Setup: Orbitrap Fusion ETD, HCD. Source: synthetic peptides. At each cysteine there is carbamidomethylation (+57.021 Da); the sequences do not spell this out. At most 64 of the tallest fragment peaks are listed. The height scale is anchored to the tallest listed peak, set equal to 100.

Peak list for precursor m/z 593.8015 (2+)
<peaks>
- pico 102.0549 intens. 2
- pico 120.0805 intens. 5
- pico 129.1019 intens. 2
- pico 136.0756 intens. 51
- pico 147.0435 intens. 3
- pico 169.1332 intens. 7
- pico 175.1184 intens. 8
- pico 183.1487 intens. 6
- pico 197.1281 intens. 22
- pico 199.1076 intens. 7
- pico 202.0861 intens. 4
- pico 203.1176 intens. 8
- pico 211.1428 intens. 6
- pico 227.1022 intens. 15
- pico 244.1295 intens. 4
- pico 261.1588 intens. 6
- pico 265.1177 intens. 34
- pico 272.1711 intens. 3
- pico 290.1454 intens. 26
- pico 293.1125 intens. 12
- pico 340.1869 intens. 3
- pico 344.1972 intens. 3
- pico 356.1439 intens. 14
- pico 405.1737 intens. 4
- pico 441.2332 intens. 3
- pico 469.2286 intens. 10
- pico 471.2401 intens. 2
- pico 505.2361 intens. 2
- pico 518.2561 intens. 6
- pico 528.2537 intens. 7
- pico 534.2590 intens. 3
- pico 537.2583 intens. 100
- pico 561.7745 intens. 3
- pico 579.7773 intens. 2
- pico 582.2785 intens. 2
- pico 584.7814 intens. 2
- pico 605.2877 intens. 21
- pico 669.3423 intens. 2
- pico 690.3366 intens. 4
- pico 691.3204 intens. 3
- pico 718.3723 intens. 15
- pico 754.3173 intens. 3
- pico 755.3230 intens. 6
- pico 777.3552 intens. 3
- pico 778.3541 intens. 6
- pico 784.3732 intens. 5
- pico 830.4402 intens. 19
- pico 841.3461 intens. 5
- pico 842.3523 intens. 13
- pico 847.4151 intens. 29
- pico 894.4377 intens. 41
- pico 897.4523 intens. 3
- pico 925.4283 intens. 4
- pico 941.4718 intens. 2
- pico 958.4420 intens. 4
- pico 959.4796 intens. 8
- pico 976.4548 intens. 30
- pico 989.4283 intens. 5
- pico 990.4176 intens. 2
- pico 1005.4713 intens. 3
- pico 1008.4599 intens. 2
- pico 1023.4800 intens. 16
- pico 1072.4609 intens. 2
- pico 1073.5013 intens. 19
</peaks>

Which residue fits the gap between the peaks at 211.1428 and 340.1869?
The observed gap, 129.0441, agrees with the residue mass of glutamate (E), 129.0426.

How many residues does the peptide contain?
Its length is 10 residues.

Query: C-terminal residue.
Arginine (R).

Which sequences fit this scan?
IPEELSLDDR 99%

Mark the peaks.
y1 +R (175.1184) | y2 +D (290.1454) | y3 +D (405.1737) | y4 +L (518.2561) | y5 +S (605.2877) | y6 +L (718.3723) | y7 +E (847.4151) | y8 +E (976.4548) | y9 +P (1073.5013) | y9++ (537.2583) | b2 +IP (211.1428) | b3 +E (340.1869) | b4 +E (469.2286) | b6 +LS (669.3423) | b8 +LD (897.4523) | y8-H2O (958.4420) | y9-H2O++ (528.2537) | a2 (183.1487) | a4 (441.2332) | int PE-CO (199.1076) | int PE (227.1022) | int PEE (356.1439) | E immonium (102.0549)

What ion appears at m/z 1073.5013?
The peak at m/z 1073.5013 is y9: the last 9 residues (PEELSLDDR), charge 1+.

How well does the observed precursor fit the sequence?
The m/z should be 593.8011 in theory, so the error is +0.6 ppm.